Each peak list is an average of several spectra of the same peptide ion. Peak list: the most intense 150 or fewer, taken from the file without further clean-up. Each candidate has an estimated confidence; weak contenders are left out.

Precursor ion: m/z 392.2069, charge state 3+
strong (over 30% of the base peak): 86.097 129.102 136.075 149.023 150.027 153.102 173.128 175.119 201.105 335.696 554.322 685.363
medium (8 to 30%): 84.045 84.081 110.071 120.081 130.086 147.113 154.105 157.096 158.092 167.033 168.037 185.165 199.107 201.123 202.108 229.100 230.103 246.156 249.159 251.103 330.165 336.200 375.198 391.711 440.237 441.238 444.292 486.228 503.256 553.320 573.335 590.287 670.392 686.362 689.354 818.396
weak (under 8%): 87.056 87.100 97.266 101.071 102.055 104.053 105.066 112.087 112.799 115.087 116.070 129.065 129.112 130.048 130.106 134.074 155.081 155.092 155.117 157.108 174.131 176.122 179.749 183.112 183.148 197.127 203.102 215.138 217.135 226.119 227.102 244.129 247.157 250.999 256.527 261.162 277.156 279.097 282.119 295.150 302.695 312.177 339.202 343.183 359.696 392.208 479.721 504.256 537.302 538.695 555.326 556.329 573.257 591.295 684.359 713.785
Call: GVSLEVSQEAR
Conf.: near certain
Molecular formula: C48H83N15O19
Intensity explained: 31%
Bonds covered: 9 of 10
Order taken from the database: G1-V2
Interpreted peaks: y1 +R = 175.119, y2 +A = 246.156, y3 +E = 375.198, y4 +Q = 503.256, y5 +S = 590.287, y6 +V = 689.354, y7 +E = 818.396, b2 +GV = 157.096, b3 +S = 244.129, y1-H2O = 157.108, y1-NH3 = 158.092, y4-NH3 = 486.228, y5-NH3 = 573.257, b3-H2O = 226.119, b4-H2O = 339.202, a2 = 129.102, parent^3+ = 392.208, internal SLE = 330.165, immonium E-H2O = 84.045, immonium L/I = 86.097, immonium Q = 101.071, immonium E = 102.055, immonium R-NH3 = 112.087, immonium R = 129.112, immonium L/I 13C = 87.100, y1 13C = 176.122, y2 13C = 247.157, y4 13C = 504.256, y5 13C = 591.295

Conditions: Biological source: Escherichia coli. Fragmentation was carried out by HCD.